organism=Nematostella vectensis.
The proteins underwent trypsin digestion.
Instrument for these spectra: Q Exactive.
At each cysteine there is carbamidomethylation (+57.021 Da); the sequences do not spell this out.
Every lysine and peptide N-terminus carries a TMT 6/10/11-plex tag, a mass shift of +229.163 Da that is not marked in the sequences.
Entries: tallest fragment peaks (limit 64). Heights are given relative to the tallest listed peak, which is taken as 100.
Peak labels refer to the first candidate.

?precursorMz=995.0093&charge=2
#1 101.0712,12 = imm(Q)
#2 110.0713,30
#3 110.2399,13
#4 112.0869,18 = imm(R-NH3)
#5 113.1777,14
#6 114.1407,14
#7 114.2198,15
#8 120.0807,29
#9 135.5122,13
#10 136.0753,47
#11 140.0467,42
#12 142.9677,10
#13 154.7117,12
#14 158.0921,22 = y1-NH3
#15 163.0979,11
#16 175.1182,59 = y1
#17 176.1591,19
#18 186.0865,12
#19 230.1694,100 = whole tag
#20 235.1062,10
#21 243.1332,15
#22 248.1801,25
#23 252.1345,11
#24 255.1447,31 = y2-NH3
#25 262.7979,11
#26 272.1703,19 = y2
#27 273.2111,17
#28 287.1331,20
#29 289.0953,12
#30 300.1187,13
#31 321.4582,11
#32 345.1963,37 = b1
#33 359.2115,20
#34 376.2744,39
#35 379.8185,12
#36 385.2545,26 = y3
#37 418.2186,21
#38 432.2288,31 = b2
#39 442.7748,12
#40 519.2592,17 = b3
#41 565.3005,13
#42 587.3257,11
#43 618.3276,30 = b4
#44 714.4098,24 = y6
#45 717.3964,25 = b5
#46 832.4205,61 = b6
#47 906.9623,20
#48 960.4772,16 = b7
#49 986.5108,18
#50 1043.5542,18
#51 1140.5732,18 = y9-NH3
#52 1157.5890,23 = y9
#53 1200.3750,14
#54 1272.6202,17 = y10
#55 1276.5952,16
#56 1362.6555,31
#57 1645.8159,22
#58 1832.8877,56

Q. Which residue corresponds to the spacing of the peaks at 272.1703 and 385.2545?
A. The gap comes to 113.0842. The residue that fits is leucine or isoleucine (L/I), residue mass 113.0841.

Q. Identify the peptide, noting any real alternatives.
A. DSSVVDQWELSELPR [very high]

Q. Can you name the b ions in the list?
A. b1, b2, b3, b4, b5, b6 and b7.

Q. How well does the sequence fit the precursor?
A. By calculation the m/z is 995.0100, which means an error of -0.7 ppm.

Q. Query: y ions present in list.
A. y1, y2, y3, y6, y9 and y10.

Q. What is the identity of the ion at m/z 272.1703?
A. Identity of m/z 272.1703: y2 - the last 2 residues (PR), charge 1+.